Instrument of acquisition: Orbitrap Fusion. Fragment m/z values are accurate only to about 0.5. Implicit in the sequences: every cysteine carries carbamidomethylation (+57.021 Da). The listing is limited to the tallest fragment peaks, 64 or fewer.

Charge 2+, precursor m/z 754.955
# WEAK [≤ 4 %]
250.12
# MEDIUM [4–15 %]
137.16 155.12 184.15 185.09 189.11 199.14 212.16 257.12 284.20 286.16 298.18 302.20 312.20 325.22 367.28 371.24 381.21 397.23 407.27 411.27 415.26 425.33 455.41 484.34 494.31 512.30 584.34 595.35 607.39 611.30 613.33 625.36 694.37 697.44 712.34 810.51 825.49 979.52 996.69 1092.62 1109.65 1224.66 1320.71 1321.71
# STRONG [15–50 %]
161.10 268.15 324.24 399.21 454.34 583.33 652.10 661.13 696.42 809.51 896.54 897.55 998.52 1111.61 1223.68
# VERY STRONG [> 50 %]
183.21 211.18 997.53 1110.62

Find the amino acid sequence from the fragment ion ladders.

With a charge of 2+, the precursor at m/z 754.955 amounts to 1507.895 Da as a neutral molecule.

y series, C-terminal residue first, counted from water plus a proton (19.018):
y(n) 155.12: +136.10 = a stretch of undetermined residues
y(n) 367.28: +212.16 = a gap consistent with D + P, or L/I + V
y(n) 454.34: +87.06 = S
y(n) 583.33: +128.99 = E
y(n) 696.42: +113.09 = L/I
y(n) 809.51: +113.09 = L/I
y(n) 896.54: +87.03 = S
y(n) 997.53: +100.99 = T
y(n) 1110.62: +113.09 = L/I
y(n) 1320.71: +210.09 = a gap consistent with L/I + P
Gap between the last y ion and the whole peptide (MH+): 188.19 = a gap consistent with G + M, or S + T

b series from the N-terminal end, starting value H+ (1.007):
b2 189.11: +188.10 = a gap consistent with G + M, or S + T
b3 286.16: +97.05 = P
b4 399.21: +113.05 = L/I
b5 512.30: +113.09 = L/I
b6 613.33: +101.03 = T

The steps fix (188.10 Da)PLLTSLLES(212.16 Da)(136.10 Da), where a mass stands for residues that they leave open. Any L could be I.

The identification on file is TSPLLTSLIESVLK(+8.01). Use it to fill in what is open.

188.10: TS, 188.080 by calculation
212.16: VL, 212.152 by calculation
136.10: K(+8.01), 136.109 by calculation
Total: 1507.895 Da calculated, 1507.895 Da from the precursor.

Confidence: almost certain, 99%
Peak assignments:
y1+ 155.12
y3+ 367.28
y4+ 454.34
y5+ 583.33
y6+ 696.42
y7+ 809.51
y8+ 896.54
y9+ 997.53
y10+ 1110.62
y12+ 1320.71
y12++ 661.13
b2+ 189.11
b3+ 286.16
b4+ 399.21
b5+ 512.30
b6+ 613.33
y1-H2O+ 137.16
y2-H2O+ 250.12
y9-H2O+ 979.52
y10-H2O+ 1092.62
y12-H2O++ 652.10
b4-H2O+ 381.21
b5-H2O+ 494.31
b6-H2O+ 595.35
a2+ 161.10
a4+ 371.24
a5+ 484.34
y2+ or b3-H2O+ 268.15
y11+ or b12-H2O+ 1223.68
y4+ M+1 455.41
y5+ M+1 584.34
y6+ M+1 697.44
y7+ M+1 810.51
y8+ M+1 897.55
y9+ M+1 998.52
y10+ M+1 1111.61
y12+ M+1 1321.71